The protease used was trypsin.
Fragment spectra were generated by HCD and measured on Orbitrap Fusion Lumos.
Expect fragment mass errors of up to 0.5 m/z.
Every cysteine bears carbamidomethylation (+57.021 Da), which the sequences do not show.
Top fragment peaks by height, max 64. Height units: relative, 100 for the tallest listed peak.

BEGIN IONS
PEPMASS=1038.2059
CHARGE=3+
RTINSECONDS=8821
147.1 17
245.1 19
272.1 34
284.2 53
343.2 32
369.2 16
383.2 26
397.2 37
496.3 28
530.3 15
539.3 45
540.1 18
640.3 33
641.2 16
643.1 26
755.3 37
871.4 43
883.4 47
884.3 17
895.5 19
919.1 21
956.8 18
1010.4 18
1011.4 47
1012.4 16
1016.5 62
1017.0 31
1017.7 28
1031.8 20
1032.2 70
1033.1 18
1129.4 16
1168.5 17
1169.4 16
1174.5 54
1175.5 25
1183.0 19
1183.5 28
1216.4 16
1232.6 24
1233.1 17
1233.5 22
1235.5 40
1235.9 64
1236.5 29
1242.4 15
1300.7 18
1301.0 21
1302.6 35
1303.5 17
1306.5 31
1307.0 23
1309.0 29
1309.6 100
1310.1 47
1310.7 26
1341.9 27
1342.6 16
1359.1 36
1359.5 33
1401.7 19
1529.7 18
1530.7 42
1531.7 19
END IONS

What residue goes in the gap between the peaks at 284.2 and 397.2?
Gap: 113.0 | Match: leucine or isoleucine (L/I) | Residue mass: 113.1

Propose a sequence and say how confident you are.
LGLLVFPYLHQDWEVQYQQDTPVAPR [0.99]

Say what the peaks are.
m/z 272.1: y2
m/z 343.2: y3
m/z 539.3: y5
m/z 640.3: y6
m/z 755.3: y7
m/z 883.4: y8
m/z 1011.4: y9
m/z 1174.5: y10
m/z 1302.6: y11
m/z 1401.7: y12
m/z 1530.7: y13
m/z 1235.9: y20++
m/z 1309.6: y21++
m/z 1359.1: y22++
m/z 284.2: b3
m/z 397.2: b4
m/z 496.3: b5
m/z 1016.5: b9
m/z 369.2: a4
m/z 1032.2: p-H2O+++
m/z 540.1: y5 isotope
m/z 641.2: y6 isotope
m/z 884.3: y8 isotope
m/z 1012.4: y9 isotope
m/z 1175.5: y10 isotope
m/z 1303.5: y11 isotope
m/z 1531.7: y13 isotope